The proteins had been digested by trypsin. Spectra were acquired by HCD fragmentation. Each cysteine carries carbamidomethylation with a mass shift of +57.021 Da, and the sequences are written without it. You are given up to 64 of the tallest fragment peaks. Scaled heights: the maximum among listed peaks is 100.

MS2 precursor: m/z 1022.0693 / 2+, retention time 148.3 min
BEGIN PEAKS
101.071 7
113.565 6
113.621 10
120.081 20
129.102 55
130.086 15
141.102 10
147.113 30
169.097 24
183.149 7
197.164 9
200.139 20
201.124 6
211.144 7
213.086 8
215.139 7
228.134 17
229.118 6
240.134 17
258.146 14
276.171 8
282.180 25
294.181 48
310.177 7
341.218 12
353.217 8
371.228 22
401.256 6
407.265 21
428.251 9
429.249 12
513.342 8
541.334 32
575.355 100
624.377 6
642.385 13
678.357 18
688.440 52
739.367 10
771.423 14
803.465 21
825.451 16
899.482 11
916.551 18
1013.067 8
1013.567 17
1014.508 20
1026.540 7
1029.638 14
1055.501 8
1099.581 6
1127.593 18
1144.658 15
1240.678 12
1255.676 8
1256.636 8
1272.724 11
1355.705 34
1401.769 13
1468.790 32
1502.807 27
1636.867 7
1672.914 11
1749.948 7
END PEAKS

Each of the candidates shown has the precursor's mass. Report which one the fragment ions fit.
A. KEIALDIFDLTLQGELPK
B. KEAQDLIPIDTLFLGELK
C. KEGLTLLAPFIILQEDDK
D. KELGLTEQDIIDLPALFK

Choose D, KELGLTEQDIIDLPALFK. Matched b and y ion counts: 4 for A, 2 for B, 5 for C and 28 for D.

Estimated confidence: 99%
Fragment matches: y5 575.355, y1-H2O 129.102, y6 688.440, y2 294.181, b12 1355.705, b5 541.334, b13 1468.790, y1 147.113, y13 1502.807, int LPA 282.180, int PA 169.097, b3 371.228, y3 407.265, y7 803.465, imm(F) 120.081, b9 1014.508, b12++ 678.357, y8 916.551, b10 1127.593, b2-H2O 240.134, precursor-NH3++ 1013.567, y10 1144.658, y1-NH3 130.086, y9 1029.638, b2 258.146, b7 771.423, y12 1401.769, b6 642.385, b11 1240.678, int PALF 429.249, y15 1672.914, y11 1272.724, b8 899.482, int PA-CO 141.102, b4 428.251, precursor-H2O++ 1013.067, a5 513.342, b3-H2O 353.217, y2-H2O 276.171, b16 1749.948, b15 1636.867, int LP 211.144, int LT 215.139, int LP-CO 183.149, imm(Q) 101.071, int DI 229.118, int DI-CO 201.124, b6-H2O 624.377
Probable second peptide in the scan: NIILEEGKEILVGDVGQTVDDPYATFVK, 3+, precursor 1021.53. Ions: b2 228.134, b3 341.218, y7 825.451, b9 1026.540, y9 1055.501